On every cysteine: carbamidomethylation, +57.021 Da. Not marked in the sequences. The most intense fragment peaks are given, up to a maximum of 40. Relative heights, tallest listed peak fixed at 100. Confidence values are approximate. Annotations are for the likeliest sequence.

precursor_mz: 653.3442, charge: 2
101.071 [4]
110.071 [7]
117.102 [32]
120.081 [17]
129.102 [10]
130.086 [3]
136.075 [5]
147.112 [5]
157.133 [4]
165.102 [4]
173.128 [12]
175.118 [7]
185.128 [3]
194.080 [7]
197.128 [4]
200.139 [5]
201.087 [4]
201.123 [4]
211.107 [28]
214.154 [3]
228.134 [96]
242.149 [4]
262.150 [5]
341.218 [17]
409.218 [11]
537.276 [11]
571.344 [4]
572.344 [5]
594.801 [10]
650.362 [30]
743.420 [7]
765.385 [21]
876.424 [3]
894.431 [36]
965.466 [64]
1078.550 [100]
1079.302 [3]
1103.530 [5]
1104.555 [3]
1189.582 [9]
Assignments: 175.12 (y1 +R), 262.15 (y2 +S), 409.22 (y3 +F), 537.28 (y4 +Q), 650.36 (y5 +L), 765.39 (y6 +D), 894.43 (y7 +E), 965.47 (y8 +A), 1078.55 (y9 +L), 228.13 (b2 +VQ), 341.22 (b3 +L), 876.42 (y7-H2O), 1189.58 (y10-NH3), 594.80 (y10-H2O(2+)), 211.11 (b2-NH3), 200.14 (a2), 157.13 (int. LA-CO), 185.13 (int. LA), 201.09 (int. AE), 214.15 (int. QL-CO), 242.15 (int. QL), 101.07 (Imm-Q), 120.08 (Imm-F)
Proposed sequence: VQLAEDLQFSR
Estimated confidence: firm
Mods: none
Formula: C57H92N16O19
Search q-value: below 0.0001
Taxon: Bacillus atrophaeus
Observed mass: 1304.674 Da

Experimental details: Derived from Bacillus atrophaeus ATCC 9372. Sample details: strain: ATCC 9372; material: spores; extract: SDS-PAGE single band, trypsin digest. Digestion enzyme: trypsin. The instrument in this experiment was Q Exactive HF.